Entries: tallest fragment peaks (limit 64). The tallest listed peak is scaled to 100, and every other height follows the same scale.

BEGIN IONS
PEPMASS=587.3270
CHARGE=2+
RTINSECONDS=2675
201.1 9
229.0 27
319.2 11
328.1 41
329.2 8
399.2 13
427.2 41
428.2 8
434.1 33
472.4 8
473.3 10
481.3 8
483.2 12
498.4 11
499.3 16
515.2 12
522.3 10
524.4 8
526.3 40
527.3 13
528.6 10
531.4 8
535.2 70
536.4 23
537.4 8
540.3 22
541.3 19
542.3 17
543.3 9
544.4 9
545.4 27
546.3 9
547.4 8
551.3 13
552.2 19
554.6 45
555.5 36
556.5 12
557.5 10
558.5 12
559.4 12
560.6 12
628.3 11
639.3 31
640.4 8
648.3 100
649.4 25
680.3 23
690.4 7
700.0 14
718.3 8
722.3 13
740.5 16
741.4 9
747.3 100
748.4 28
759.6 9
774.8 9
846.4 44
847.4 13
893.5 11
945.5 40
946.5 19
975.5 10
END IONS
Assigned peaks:
y3 +GSR 319.2
y4 +D 434.1
y5 +T 535.2
y6 +I 648.3
y7 +V 747.3
y8 +V 846.4
y9 +V 945.5
y9^2+ 473.3
b2 +VE 229.0
b3 +V 328.1
b4 +V 427.2
b5 +V 526.3
b6 +I 639.3
b7 +T 740.5
b7-H2O 722.3
a2 201.1
a4 399.2
b4 iso1 428.2
b5 iso1 527.3
b6 iso1 640.4
y6 iso1 649.4
b7 iso1 741.4
y7 iso1 748.4
y8 iso1 847.4
y9 iso1 946.5
Best match: VEVVVITDGSR 0.99
Mass error: -0.6 ppm; Matched intensity: 59%; Source protein: Malic enzyme (TCDM_00813, V5DSI1); Position in protein: 143-153; Protein's organism: Trypanosoma cruzi

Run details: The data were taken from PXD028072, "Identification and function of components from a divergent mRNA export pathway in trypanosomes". organism=Trypanosoma cruzi Dm28c. Sample conditions: strain: Dm28c; genotype: wild type. Protein digestion was performed with trypsin. Data acquired on LTQ Orbitrap XL ETD. Low-resolution MS/MS; allow 0.5 m/z on fragment masses.